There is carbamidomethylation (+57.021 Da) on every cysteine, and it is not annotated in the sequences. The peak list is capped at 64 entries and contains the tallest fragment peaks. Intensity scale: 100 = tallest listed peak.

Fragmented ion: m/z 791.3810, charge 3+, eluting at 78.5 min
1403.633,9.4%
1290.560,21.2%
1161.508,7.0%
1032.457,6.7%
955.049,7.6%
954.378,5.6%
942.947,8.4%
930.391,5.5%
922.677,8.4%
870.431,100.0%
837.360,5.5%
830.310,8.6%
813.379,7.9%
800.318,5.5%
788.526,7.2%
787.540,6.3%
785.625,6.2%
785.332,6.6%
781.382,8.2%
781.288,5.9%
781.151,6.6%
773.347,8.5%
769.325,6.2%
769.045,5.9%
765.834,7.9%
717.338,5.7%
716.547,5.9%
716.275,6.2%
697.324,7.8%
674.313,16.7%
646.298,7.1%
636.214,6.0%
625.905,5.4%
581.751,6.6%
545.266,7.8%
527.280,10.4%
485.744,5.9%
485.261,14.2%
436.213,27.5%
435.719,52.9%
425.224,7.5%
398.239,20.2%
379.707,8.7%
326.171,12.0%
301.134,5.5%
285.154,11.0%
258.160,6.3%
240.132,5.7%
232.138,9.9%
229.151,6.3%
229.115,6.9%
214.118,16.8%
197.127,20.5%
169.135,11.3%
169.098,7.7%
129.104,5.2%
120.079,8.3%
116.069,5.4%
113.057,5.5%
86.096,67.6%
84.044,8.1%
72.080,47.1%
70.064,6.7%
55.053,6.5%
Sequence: AAAAIEAGDFDEEIVPVETPDGR (very high, 99%)
PTMs: none | Calculated monoisotopic mass: 2371.1179 Da | Precursor mass error: +1.4 ppm | Share of listed intensity explained: 62% | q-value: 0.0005 | Organism: Haloferax mediterranei
Peak annotations: imm(P) at 70.064, imm(V) at 72.080, imm(E-H2O) at 84.044, imm(L/I) at 86.096, imm(F) at 120.079, internal VP-CO at 169.135, internal VP at 197.127, b3 at 214.118, y2 at 232.138, b4 at 285.154, internal PVE at 326.171, b5 at 398.239, y8^2 at 435.719, y9^2 at 485.261, b6 at 527.280, y5 at 545.266, y6 at 674.313, y8 at 870.431, b11 at 1032.457, b12 at 1161.508, b13 at 1290.560, b14 at 1403.633

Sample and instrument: This one is from Haloferax mediterranei ATCC 33500. Proteins were proteolysed with trypsin. Fragmentation type: CID.